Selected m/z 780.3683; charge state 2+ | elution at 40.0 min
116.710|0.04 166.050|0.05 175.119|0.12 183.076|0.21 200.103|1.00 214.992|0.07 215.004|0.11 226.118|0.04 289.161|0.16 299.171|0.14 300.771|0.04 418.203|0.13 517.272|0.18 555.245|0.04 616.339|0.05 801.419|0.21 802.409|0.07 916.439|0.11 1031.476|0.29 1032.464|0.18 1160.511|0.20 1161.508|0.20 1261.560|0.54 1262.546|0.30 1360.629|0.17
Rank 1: AQVTEDDGQVVENR 0.99
Molecular formula: C62H102N20O27; Error: -0.2 ppm; Bonds covered: 11 of 13; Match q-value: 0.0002; Protein: Protocadherin Fat 4 (FAT4, A0A2B4T2G2); Location: 3697-3710; Species: Stylophora pistillata
Matched peaks: {"b2": 200.103, "y11": 1261.560, "y9": 1031.476, "y7": 801.419, "b2-NH3": 183.076, "y10": 1160.511, "y10 iso1": 1161.508, "y4": 517.272, "y12": 1360.629, "y2": 289.161, "b3": 299.171, "y3": 418.203, "y1": 175.119, "y8": 916.439, "y5": 616.339}

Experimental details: Proteins were subjected to digestion with trypsin. Instrument = Q Exactive HF.